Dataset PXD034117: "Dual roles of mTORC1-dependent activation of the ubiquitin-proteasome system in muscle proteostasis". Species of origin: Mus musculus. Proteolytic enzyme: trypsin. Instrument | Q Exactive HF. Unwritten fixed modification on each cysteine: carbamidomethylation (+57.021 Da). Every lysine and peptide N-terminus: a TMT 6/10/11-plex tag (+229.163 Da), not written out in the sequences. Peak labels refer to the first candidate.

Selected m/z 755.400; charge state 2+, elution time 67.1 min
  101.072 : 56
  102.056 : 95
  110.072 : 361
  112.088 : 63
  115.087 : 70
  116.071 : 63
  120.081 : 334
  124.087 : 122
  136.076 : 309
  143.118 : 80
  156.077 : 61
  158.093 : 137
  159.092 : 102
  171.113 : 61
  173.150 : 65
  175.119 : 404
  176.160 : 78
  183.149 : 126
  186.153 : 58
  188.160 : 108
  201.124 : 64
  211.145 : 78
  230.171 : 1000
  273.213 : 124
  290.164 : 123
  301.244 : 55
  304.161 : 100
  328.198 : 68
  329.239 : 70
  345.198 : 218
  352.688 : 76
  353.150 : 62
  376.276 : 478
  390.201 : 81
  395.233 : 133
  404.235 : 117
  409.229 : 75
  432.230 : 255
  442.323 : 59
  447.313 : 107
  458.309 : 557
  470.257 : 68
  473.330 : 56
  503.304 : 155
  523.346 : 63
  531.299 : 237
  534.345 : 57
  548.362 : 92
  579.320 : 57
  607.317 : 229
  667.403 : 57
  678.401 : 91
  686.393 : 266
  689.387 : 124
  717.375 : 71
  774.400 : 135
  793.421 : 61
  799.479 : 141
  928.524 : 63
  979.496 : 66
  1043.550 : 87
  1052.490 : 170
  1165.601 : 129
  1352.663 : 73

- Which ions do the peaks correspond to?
  y1 +R: 175.119
y4 +LGL: 458.309
y7 +GYD: 793.421
y8 +W: 979.496
y10 +SV: 1165.601
b1 +D: 345.198
b2 +S: 432.230
b3 +V: 531.299
b4 +W: 717.375
b5 +G: 774.400
b7 +YD: 1052.490
y1-NH3: 158.093
y3-NH3: 328.198
a2: 404.235
a3: 503.304
a4: 689.387
immonium R-NH3: 112.088
immonium Y: 136.076
immonium W: 159.092
cleaved tag: 230.171

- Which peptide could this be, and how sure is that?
  DSVWGYDLGLR (confidence 0.99)

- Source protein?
  Myogenesis-regulating glycosidase (Myorg, Q69ZQ1), residues 521 to 531.